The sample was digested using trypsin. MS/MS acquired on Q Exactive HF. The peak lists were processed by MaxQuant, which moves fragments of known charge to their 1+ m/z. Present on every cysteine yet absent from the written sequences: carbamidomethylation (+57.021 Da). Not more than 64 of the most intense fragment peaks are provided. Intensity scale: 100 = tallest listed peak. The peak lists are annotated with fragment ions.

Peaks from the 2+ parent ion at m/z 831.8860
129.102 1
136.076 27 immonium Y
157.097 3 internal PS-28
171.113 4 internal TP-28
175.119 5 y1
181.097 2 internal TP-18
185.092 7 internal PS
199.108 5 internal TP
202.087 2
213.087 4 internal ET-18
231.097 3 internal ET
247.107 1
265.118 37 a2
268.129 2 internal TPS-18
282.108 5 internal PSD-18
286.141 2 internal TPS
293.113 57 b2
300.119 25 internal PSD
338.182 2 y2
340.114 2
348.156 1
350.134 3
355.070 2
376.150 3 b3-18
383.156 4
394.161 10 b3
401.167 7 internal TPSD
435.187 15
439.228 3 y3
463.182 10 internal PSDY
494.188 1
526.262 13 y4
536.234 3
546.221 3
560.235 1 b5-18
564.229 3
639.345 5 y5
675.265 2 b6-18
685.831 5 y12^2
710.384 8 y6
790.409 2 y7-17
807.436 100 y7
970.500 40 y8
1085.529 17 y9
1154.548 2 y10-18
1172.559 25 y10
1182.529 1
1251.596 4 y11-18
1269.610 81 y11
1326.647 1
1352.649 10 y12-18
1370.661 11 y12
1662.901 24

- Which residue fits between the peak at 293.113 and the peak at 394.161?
  The gap equals 101.048 and corresponds to threonine (T), which has a residue mass of 101.048.

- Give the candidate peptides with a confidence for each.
  YETPSDYPALSTYR (prob. 99%)

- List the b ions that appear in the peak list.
  b2 and b3.

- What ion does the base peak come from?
  It is y7 at m/z 807.436: the last 7 residues (PALSTYR), charge 1+.

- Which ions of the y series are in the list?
  y1, y2, y3, y4, y5, y6, y7, y8, y9, y10, y11 and y12.

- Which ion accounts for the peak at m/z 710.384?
  m/z 710.384 is labelled y6, which refers to the last 6 residues (ALSTYR), charge 1+.